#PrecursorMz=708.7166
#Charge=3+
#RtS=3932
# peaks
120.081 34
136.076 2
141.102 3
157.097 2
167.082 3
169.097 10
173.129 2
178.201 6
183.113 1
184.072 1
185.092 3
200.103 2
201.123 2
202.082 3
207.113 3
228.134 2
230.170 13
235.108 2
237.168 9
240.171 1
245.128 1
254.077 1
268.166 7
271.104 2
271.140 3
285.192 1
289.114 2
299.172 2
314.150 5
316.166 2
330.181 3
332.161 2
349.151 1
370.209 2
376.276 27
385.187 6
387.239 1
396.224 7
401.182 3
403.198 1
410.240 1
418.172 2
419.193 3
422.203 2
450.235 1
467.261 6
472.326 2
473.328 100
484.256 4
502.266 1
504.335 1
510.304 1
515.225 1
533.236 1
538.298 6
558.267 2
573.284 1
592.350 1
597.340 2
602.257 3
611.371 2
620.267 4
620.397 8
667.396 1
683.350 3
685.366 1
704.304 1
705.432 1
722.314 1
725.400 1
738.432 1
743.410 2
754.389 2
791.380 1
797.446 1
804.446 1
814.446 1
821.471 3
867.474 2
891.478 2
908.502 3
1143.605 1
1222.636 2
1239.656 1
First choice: ISFPAVQAAPSFSNSFPK(tmt) [0.99]
Modified residues: a TMT 6/10/11-plex tag on K18
Molecular formula: C97[13C]4H151N22[15N]O27
Intensity explained: 83%
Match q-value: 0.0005
Source protein: Tryptophan--tRNA ligase, cytoplasmic (Wars1, P32921)
Protein positions: 282-299
Observed mass: 2123.128 Da
Residues whose order the peaks leave open: I1-S2, F3-Q7, P10-F12, N14-S15
Annotation: imm F (120.081); int(PA-CO) (141.102); int(PS-CO) (157.097); int(PS-H2O) (167.082); int(PA) (169.097); a2 (173.129); b2-H2O (183.113); int(SN-H2O) (184.072); int(PS) (185.092); int(QA) (200.103); b2 (201.123); int(SN) (202.082); int(SF-CO) (207.113); int(VQ) (228.134); cleaved tag (230.170); int(SF) (235.108); y2 2+ (237.168); int(FP) (245.128); int(PAV) (268.166); int(SNS-H2O) (271.104); int(QAA) (271.140); int(SNS) (289.114); int(AVQ) (299.172); int(SFP-H2O) (314.150); int(FPA) (316.166); b3-H2O (330.181); int(SFP) (332.161); int(FSN) (349.151); int(AVQA) (370.209); y1 (376.276); int(PAVQ) (396.224); int(SFPA) (403.198); int(PSFS) (419.193); int(PAVQA) (467.261); y2 (473.328); int(PSFSN) (533.236); int(PAVQAA) (538.298); b6-H2O (597.340); int(PSFSNS) (620.267); y3 (620.397); b7-H2O (725.400); b7 (743.410); y5-NH3 (804.446); b8 (814.446); y5 (821.471); b9-H2O (867.474); y6-NH3 (891.478); y6 (908.502); y9-NH3 (1222.636); y9 (1239.656)

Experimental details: Sample: Mus musculus. Conditions of this sample: run type: fraction series; material: liver; genotype: Hlcs floxed; time: 24 h fasted; tmt mix: eGFP-injected control and iCre-injected Hlcs liver knockout; fraction: 9. Digestion enzyme: trypsin. Instrument and fragmentation method: Orbitrap Fusion Lumos, HCD.